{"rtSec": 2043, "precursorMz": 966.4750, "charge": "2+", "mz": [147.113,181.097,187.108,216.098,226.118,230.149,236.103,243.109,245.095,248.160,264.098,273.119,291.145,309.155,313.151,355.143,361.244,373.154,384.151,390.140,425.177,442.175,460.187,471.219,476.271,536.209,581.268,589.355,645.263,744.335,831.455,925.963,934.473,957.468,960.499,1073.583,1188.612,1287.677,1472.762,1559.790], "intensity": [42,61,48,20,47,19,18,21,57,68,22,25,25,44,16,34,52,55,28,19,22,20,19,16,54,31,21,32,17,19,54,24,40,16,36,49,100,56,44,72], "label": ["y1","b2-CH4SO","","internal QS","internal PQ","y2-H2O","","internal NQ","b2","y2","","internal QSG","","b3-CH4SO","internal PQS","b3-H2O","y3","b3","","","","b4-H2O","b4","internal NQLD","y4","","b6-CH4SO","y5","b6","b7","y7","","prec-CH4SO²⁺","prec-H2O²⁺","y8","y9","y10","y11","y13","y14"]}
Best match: M(+15.99)PQSGQVDLENQLDLTK
Probability correct: 99%
PTMs: oxidation on M1
Theoretical neutral mass: 1930.9306 Da
Precursor error: +2.5 ppm
Share of listed intensity explained: 84%
Bond coverage: 13 of 16
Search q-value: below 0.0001
Protein: Carbonic anhydrase (cah, B6EIU7)
Organism: Aliivibrio salmonicida
Stretches of unproven order: M1-P2, G5-Q6, N11-Q12

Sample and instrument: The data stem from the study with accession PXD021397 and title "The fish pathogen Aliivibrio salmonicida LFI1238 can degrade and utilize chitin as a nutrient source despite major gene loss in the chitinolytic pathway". Biological source: Aliivibrio salmonicida LFI1238. The sample: strain: LFI1238; medium: minimal medium with 1% beta-chitin as sole carbon source; time: mid-exponential phase. Digest: trypsin. Spectra were recorded on Q Exactive using HCD fragmentation.